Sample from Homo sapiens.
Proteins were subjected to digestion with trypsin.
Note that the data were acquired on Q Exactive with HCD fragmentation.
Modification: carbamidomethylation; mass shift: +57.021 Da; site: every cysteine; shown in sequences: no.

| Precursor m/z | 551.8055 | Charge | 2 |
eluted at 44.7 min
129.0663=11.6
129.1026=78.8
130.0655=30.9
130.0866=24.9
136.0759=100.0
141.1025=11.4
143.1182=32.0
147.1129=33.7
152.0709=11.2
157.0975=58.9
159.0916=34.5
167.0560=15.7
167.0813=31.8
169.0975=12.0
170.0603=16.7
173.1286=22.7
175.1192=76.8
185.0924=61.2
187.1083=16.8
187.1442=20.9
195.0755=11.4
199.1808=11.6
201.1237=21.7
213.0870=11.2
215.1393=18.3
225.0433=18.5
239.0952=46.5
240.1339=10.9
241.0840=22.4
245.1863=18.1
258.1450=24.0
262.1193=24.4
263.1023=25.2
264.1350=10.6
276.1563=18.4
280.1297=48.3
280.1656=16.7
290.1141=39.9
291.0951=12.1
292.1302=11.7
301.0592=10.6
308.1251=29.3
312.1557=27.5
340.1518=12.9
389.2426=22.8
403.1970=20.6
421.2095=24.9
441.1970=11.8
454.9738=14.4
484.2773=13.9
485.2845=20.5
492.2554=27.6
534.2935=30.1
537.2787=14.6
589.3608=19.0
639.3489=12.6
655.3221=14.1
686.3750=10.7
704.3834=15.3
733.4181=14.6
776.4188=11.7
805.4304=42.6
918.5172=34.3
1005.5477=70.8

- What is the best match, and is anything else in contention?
  PSLTDSLLEK 99%

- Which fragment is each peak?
  129.1026 [y1-H2O], 1005.5477 [y9], 185.0924 [b2], 157.0975 [a2], 805.4304 [y7], 918.5172 [y8], 147.1129 [y1], 167.0813 [b2-H2O], 130.0866 [y1-NH3], 258.1450 [y2-H2O], 389.2426 [y3], 589.3608 [y5], 276.1563 [y2], 280.1656 [b3-H2O], 704.3834 [y6], 686.3750 [y6-H2O]

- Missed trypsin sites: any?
  No missed cleavages.

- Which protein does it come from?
  Beta-crystallin B3 (CRYBB3, P26998), residues 46 to 55.

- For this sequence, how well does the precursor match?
  +4.3 ppm, based on a calculated m/z of 551.8032.